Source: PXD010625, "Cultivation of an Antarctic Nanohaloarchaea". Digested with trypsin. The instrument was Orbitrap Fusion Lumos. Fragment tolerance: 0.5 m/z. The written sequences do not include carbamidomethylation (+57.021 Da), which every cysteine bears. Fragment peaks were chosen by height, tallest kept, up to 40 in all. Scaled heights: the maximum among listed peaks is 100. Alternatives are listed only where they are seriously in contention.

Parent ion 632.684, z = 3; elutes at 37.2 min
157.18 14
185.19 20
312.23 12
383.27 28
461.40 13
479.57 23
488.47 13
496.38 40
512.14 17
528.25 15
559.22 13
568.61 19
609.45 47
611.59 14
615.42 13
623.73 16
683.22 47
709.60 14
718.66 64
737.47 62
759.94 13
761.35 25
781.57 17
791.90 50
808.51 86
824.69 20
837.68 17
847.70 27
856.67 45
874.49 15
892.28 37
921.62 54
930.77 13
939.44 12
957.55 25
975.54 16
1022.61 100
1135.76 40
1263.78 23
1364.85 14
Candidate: LAEM(+15.99)ATQITLAQLLAHR
Certainty: 0.99
Formula: C82H142N24O25S
Calculated monoisotopic mass: 1895.0299 Da
Explained intensity: 87%
Bonds covered: 15 of 16
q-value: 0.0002
Measured neutral mass: 1895.030 Da
Annotated peaks:
312.23 → y2+
383.27 → y3+
496.38 → y4+
609.45 → y5+
737.47 → y6+
808.51 → y7+
921.62 → y8+
1022.61 → y9+
512.14 → y9++
1135.76 → y10+
568.61 → y10++
1263.78 → y11+
1364.85 → y12+
683.22 → y12++
718.66 → y13++
791.90 → y14++
856.67 → y15++
892.28 → y16++
185.19 → b2+
761.35 → b7+
874.49 → b8+
975.54 → b9+
488.47 → b9++
709.60 → y13-H2O++
847.70 → y15-H2O++
615.42 → b6-H2O+
957.55 → b9-H2O+
157.18 → a2+ or y1-H2O+
461.40 → y8++ or b4+
479.57 → y13+++ or b9-H2O++